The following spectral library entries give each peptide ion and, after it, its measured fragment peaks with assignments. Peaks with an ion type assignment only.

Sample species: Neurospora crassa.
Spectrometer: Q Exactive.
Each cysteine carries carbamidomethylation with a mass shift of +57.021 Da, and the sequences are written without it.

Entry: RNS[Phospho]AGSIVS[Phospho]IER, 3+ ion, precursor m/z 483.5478
102.056=7.6 immonium E
112.087=13.3 immonium R-NH3
157.109=7.1 y1-H2O+
158.093=13.0 y1-NH3+
175.119=78.2 y1+
240.135=32.0 internal GSI-H2O
258.146=6.9 internal GSI
271.151=20.2 b2+
287.136=9.5 y2-NH3+
293.171=8.4 y5-H3PO4++
304.162=22.9 y2+
340.171=19.7 b3-H3PO4+
411.212=22.6 b4-H3PO4+
417.246=15.4 y3+
468.232=20.3 b5-H3PO4+
486.268=77.2 y4-H3PO4+
555.264=26.1 b6-H3PO4+
566.209=11.9 b5+
584.245=10.4 y4+
585.336=100.0 y5-H3PO4+
635.231=48.3 b6-H2O+
653.241=7.3 b6+
668.352=10.2 b7-H3PO4+
698.422=8.3 y6-H3PO4+
748.317=12.9 b7-H2O+
Certainty: high, 99%

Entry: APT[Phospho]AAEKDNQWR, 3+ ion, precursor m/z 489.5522
101.071=15.5 immonium Q
102.056=23.3 immonium E
112.088=12.3 immonium R-NH3
141.102=48.1 a2+
158.093=19.4 y1-NH3+
159.091=6.8 immonium W
169.097=27.2 b2+
175.119=100.0 y1+
252.136=13.4 b3-H3PO4+
323.174=5.4 b4-H3PO4+
361.201=18.9 y2+
415.202=5.7 y6-NH3++
423.715=22.1 y6++
479.231=5.9 y7-H2O++
515.250=5.3 y8-NH3++
523.757=21.7 y8++
559.275=18.0 y9++
586.265=7.4 y4-NH3+
600.793=18.9 y10-H3PO4++
603.303=50.9 y4+
718.327=58.3 y5+
846.422=30.2 y6+
975.461=27.5 y7+
1046.506=5.5 y8+
Certainty: high, 99%

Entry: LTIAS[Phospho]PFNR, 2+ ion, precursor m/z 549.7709
112.087=34.7 immonium R-NH3
120.081=48.2 immonium F
157.109=18.2 y1-H2O+
158.093=28.8 y1-NH3+
175.119=100.0 y1+
187.144=73.1 a2+
197.129=30.0 b2-H2O+
215.139=35.0 b2+
272.135=9.5 y2-NH3+
289.162=5.9 y2+
310.212=5.3 b3-H2O+
337.177=16.8 y6-H3PO4++
436.232=14.8 y3+
533.285=63.1 y4+
602.305=25.1 y5-H3PO4+
673.342=90.5 y6-H3PO4+
786.429=43.7 y7-H3PO4+
887.476=15.9 y8-H3PO4+
Certainty: high, 99%

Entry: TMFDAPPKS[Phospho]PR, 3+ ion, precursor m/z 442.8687
104.053=19.3 immonium M
112.088=9.1 immonium R-NH3
120.081=79.2 immonium F
129.113=4.0 immonium R
158.093=11.4 y1-NH3+
175.119=61.3 y1+
205.101=60.4 a2+
233.097=8.3 b2+
254.161=4.2 y2-H2O+
255.144=12.5 y2-NH3+
272.172=100.0 y2+
283.675=8.4 y5-H3PO4++
323.209=11.4 internal PPK
332.201=33.6 y6-H3PO4++
332.663=4.4 y5++
334.141=8.5 internal FDA
367.719=7.2 y7-H3PO4++
381.191=24.7 y6++
394.144=7.6 internal MFD
469.284=7.8 y4-H3PO4+
566.345=42.7 y5-H3PO4+
663.393=24.6 y6-H3PO4+
734.428=8.0 y7-H3PO4+
735.441=2.9 y7-H3PO4+ 13C
761.372=3.4 y6+
849.459=7.3 y8-H3PO4+
Certainty: high, 99%